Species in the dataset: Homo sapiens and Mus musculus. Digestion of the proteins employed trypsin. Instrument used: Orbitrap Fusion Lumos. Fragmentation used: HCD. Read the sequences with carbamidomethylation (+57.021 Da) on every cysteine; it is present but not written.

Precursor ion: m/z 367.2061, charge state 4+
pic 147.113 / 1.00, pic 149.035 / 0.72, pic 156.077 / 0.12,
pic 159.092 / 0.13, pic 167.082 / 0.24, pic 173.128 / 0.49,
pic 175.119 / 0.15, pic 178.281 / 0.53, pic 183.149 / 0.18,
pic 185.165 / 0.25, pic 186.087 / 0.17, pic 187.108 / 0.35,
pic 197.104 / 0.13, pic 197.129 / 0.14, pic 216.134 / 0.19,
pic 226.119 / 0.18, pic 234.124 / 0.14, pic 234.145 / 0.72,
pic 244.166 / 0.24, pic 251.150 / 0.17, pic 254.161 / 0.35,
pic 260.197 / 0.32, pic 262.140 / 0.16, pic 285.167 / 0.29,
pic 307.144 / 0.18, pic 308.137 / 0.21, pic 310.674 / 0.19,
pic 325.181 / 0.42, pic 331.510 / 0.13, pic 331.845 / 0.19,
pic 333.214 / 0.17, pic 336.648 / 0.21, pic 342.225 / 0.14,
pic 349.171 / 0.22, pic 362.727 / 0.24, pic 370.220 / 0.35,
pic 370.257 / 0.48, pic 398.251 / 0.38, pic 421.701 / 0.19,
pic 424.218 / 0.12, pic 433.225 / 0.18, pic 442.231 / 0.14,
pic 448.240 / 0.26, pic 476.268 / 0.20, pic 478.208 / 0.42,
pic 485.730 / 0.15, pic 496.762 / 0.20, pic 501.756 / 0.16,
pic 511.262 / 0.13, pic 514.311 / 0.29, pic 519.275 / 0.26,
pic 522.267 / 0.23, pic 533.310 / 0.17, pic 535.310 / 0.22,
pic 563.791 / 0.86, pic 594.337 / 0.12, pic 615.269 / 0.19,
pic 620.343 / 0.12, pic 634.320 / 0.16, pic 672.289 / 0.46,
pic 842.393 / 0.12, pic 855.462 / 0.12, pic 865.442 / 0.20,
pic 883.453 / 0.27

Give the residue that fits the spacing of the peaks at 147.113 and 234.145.
Gap of 87.032 observed, consistent with residue mass 87.032 for serine (S).

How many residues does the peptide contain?
The peptide has 12 residues.

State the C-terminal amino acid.
Lysine, K.

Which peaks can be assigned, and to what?
y1 +K 147.113, y2 +S 234.145, y3 +V 333.214, b2 +RQ 285.167, b3 +I 398.251, b4 +H 535.310, b5²⁺ +N 325.181, b7 +FS 883.453, b7²⁺ 442.231, y2-H2O 216.134, b7-H2O 865.442, b7-H2O²⁺ 433.225, b8-H2O²⁺ 501.756, a3 370.257, a7 855.462

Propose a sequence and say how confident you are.
- RQIHNFSHLVSK: 99%

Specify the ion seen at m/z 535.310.
mz=535.310; ion=b4; description=the first 4 residues (RQIH), charge 1+

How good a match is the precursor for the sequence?
Referenced to the computed m/z of 367.2060, the error is +0.2 ppm.

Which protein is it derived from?
Large subunit GTPase 1 homolog (LSG1, Q9H089, Homo sapiens), residues 355 to 366.